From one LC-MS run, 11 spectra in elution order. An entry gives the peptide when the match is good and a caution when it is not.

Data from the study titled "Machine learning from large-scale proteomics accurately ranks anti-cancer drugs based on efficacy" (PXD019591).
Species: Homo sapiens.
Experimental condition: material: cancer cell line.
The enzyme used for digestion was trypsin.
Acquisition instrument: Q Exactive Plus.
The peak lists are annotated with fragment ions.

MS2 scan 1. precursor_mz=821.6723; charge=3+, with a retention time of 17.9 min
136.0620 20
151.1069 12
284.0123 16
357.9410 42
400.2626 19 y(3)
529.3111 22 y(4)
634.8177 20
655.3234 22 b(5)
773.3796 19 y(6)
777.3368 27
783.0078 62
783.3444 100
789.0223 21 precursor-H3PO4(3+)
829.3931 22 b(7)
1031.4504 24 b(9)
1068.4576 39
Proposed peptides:
1. RQNQQSSSDSGSSSSS(ph)EDERPK	0.20
2. RQNQQSSSDSGSSS(ph)SSEDERPK	0.15
3. RQNQQSSSDSGS(ph)SSSSEDERPK	0.15
4. RQNQQSSSDSGSS(ph)SSSEDERPK	0.15

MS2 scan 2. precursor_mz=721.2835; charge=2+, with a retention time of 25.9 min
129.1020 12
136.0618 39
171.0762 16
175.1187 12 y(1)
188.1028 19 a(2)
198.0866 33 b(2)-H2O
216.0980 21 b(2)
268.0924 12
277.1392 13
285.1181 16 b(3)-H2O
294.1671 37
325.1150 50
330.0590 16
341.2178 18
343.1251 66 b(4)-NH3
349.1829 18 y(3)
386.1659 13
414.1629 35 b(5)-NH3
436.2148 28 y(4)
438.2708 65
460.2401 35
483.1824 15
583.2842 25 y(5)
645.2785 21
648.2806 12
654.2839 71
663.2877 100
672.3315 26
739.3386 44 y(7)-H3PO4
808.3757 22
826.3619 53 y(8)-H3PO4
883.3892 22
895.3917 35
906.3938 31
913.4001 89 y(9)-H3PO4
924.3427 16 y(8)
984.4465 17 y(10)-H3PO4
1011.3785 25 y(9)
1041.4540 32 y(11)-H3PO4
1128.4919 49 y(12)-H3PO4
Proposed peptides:
1. QSSGASSSS(ph)FSSSR	0.65
2. QSSGASSS(ph)SFSSSR	0.35

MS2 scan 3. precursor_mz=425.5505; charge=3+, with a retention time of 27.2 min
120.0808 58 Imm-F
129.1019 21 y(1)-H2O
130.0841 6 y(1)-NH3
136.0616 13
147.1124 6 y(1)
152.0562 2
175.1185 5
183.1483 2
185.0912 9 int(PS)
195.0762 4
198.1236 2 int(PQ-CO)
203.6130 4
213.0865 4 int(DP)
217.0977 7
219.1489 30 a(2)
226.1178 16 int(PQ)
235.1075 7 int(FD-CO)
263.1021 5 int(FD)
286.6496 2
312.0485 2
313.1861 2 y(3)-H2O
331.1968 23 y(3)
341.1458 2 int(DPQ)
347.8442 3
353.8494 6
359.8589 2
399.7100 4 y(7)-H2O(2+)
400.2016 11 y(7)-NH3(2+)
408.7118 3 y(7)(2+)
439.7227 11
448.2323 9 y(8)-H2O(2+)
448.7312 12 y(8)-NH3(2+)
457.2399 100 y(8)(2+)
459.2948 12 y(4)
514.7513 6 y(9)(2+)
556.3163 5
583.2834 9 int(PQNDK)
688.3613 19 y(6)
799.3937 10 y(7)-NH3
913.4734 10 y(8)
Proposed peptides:
1. VFDPQNDKPSK	0.99
Formula: C56H87N15O19; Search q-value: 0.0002

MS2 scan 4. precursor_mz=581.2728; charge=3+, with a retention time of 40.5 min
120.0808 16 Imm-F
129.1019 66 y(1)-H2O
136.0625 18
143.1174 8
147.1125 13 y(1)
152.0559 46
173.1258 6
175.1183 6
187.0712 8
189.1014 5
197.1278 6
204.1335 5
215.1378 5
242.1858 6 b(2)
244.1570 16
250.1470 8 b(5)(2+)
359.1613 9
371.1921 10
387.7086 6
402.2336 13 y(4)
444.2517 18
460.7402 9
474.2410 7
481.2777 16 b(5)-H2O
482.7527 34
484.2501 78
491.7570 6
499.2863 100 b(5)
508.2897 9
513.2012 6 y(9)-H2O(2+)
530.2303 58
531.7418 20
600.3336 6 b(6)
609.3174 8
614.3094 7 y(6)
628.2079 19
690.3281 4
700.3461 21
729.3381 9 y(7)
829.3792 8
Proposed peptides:
1. LKGEATVS(ph)FDDPPSAK	0.85
Formula: C73H117N18O29P; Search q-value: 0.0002

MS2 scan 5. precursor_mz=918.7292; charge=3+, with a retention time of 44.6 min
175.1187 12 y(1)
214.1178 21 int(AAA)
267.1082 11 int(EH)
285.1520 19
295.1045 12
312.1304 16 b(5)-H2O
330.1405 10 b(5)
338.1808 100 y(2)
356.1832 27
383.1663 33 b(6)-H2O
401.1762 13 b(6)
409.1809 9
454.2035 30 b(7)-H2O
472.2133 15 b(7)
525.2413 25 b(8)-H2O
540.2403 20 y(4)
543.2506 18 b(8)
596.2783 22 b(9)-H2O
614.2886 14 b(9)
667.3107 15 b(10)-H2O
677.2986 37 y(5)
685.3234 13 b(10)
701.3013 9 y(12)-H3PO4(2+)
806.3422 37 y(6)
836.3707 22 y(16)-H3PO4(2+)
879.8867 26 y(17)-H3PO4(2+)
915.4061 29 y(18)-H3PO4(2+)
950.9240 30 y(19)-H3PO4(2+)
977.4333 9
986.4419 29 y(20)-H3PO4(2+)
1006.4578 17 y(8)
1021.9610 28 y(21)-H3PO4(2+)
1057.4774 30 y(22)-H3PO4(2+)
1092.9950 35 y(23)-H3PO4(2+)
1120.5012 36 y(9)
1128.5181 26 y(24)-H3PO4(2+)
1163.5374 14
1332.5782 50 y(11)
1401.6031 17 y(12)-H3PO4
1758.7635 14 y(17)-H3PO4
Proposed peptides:
1. GGGSAAAAAAAAASGGGVS(ph)PDNSIEHSDYR	0.99
Formula: C108H169N36O47P

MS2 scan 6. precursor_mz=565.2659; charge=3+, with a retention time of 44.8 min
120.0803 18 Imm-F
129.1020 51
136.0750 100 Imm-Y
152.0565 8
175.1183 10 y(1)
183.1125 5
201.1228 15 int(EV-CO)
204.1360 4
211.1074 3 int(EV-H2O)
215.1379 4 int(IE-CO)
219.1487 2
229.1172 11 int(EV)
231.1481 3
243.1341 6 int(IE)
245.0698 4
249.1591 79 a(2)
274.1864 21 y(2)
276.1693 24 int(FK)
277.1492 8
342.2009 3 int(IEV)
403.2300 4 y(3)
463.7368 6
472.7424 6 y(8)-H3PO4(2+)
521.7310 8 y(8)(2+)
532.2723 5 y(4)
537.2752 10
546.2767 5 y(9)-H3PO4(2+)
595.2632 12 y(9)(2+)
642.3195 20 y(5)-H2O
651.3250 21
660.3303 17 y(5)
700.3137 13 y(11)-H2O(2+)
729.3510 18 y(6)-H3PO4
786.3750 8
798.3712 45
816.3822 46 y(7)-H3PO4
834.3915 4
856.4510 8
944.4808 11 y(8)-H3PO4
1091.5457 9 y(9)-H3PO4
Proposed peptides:
1. YIEVFKSS(ph)QEEVR	0.85
2. YIEVFKS(ph)SQEEVR	0.10
Formula: C72H113N18O27P

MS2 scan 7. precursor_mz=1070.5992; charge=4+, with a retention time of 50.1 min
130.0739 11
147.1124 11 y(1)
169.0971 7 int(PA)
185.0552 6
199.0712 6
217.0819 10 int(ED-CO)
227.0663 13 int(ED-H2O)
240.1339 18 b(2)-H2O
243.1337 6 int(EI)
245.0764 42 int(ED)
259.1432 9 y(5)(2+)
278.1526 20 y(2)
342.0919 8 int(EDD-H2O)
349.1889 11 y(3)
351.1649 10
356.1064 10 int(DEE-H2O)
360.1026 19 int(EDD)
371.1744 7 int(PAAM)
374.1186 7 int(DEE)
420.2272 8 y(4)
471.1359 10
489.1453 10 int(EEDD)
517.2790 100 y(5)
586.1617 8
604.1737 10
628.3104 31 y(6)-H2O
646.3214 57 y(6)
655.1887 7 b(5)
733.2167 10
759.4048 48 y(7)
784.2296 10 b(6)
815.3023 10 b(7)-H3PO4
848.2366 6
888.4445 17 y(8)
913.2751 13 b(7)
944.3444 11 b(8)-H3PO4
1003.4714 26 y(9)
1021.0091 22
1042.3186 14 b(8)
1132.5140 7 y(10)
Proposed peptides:
1. KEDS(ph)DEEEDDDS(ph)EEDEEDDEDEDEDEDEIEPAAMK	0.90
Formula: C158H233N37O96P2S; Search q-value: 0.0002

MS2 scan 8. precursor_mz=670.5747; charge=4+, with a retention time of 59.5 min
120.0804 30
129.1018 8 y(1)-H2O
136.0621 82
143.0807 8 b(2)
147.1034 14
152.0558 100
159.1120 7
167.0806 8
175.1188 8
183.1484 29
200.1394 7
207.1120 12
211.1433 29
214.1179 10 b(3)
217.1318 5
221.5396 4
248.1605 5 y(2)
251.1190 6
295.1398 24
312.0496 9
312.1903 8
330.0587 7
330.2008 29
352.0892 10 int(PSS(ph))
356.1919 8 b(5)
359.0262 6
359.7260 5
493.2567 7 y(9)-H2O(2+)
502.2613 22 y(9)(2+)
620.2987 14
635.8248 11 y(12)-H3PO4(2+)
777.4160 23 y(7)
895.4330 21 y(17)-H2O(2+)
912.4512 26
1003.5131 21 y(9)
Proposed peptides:
1. AAAAAAAATMALAAPSS(ph)PTPESPTMLTK	0.65
2. AAAAAAAATMALAAPSSPT(ph)PESPTMLTK	0.15
3. AAAAAAAATMALAAPS(ph)SPTPESPTMLTK	0.05

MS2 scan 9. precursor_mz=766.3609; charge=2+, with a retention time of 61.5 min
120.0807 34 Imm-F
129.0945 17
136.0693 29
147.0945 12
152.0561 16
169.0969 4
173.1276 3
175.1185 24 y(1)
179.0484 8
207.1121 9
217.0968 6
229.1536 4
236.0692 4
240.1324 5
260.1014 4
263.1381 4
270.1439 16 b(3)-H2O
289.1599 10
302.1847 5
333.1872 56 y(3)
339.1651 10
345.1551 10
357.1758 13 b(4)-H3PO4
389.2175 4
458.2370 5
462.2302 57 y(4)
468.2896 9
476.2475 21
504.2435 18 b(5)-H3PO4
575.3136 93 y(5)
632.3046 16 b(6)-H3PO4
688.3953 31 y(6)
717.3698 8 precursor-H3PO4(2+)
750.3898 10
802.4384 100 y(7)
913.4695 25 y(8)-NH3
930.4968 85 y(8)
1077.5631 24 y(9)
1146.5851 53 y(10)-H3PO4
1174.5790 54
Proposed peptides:
1. SSIS(ph)FQNIIEGTR	0.95
Formula: C62H103N18O25P

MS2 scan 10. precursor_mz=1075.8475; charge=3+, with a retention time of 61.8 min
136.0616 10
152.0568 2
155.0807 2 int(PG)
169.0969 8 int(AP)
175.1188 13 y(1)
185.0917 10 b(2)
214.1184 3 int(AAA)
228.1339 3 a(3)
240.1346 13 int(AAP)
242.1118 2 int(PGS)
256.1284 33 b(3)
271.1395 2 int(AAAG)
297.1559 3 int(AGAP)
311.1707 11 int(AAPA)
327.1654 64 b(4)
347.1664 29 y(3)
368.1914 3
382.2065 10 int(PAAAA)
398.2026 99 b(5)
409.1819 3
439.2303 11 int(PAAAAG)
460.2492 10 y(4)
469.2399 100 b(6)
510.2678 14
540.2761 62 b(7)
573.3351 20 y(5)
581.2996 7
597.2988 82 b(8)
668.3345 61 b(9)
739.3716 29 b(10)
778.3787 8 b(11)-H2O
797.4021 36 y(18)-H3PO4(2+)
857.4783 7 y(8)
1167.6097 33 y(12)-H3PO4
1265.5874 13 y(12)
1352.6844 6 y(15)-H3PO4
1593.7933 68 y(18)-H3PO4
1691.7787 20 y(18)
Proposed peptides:
1. (ac)-AAAAAAAGAAGSAAPAAAAGAPGSGGAPSGS(ph)QGVLIGDR	0.75
2. (ac)-AAAAAAAGAAGSAAPAAAAGAPGSGGAPS(ph)GSQGVLIGDR	0.15

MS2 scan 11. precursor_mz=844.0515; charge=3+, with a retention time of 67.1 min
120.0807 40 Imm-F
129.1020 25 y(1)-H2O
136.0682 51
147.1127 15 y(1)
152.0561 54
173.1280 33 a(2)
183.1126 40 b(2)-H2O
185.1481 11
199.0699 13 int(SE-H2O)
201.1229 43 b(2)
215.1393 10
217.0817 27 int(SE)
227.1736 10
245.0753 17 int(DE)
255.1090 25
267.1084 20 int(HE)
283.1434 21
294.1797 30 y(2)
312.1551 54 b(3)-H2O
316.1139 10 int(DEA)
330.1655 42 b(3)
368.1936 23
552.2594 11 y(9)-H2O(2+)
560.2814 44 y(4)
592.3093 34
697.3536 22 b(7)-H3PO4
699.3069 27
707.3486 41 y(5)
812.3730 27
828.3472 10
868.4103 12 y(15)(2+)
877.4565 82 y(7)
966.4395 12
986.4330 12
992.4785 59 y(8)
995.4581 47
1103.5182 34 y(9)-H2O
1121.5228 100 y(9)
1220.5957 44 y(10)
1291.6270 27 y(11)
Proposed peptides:
1. ISELGS(ph)QLSDEAVEDGLFHEFK	0.85
2. ISELGSQLS(ph)DEAVEDGLFHEFK	0.10
Formula: C108H165N26O42P; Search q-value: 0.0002